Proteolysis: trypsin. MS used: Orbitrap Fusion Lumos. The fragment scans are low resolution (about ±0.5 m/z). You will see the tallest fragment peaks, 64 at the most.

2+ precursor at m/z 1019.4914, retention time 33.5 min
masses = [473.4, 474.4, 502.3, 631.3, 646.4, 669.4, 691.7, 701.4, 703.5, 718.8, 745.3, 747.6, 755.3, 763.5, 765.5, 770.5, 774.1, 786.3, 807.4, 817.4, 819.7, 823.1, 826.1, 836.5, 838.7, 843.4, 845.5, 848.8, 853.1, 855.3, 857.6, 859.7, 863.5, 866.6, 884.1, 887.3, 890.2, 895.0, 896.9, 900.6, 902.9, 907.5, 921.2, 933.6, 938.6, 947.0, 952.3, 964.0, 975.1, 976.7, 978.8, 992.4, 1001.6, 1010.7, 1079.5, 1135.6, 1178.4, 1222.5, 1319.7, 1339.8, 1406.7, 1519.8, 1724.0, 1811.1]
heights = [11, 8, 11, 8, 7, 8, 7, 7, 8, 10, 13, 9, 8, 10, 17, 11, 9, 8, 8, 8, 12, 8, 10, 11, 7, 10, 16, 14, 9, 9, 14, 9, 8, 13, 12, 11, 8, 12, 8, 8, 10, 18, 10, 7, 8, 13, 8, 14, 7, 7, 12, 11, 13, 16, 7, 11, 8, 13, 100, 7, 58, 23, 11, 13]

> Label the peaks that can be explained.
b5-NH3 502.3
b7-H2O 701.4
y7 765.5
y8 836.5
y9 907.5
prec-H2O^2 1010.7
y11 1135.6
y12 1222.5
y13 1319.7
y14 1406.7
y15 1519.8
y17 1724.0

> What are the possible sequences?
  QVSGFLSPSIDAASSDDSVR - 99%

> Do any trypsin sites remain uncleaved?
No, none.

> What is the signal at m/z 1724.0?
The ion at m/z 1724.0 is y17, corresponding to the last 17 residues (GFLSPSIDAASSDDSVR), charge 1+.

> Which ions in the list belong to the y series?
y7, y8, y9, y11, y12, y13, y14, y15 and y17.